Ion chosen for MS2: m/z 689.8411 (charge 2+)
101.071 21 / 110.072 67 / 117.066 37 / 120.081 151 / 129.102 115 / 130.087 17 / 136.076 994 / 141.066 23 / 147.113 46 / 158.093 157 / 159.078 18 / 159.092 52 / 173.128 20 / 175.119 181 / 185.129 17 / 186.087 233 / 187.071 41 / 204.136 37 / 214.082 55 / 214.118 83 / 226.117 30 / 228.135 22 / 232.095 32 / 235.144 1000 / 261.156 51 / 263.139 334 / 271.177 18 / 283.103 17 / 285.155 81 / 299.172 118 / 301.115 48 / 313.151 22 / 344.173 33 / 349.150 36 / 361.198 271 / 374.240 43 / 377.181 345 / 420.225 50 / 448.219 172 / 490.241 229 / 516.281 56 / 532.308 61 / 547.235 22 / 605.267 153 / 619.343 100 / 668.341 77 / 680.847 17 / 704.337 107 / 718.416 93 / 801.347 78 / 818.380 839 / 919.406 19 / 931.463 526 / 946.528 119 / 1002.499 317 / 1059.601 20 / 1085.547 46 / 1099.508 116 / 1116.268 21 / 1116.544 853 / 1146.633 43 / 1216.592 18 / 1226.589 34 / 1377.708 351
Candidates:
- YVNAINVDEWR 99%
Theoretical neutral mass: 1377.6677 Da | Mass error: -0.0 ppm | Share of listed intensity explained: 78% | Backbone bonds with an ion: 9 of 10 | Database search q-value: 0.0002 | Residues the ladder does not order: Y1-V2
Peak annotations: 136.076 imm. Y, 158.093 y1-NH3, 159.092 imm. W, 175.119 y1, 185.129 int(AI), 186.087 int(NA), 214.118 int(VN), 228.135 int(IN), 235.144 a2, 263.139 b2, 285.155 int(VNA), 299.172 int(NAI), 344.173 y2-NH3, 361.198 y2, 377.181 b3, 420.225 a4, 448.219 b4, 490.241 y3, 605.267 y4, 704.337 y5, 801.347 y6-NH3, 818.380 y6, 931.463 y7, 1002.499 y8, 1099.508 y9-NH3, 1116.544 y9

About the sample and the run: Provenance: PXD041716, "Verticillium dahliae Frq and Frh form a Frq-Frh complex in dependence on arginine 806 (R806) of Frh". Organism(s): Verticillium dahliae JR2. Proteolytic enzyme: trypsin. Data were collected on Q Exactive HF. These are deconvoluted peaks, so an ion of higher charge, the precursor included, can appear at its 1+ m/z.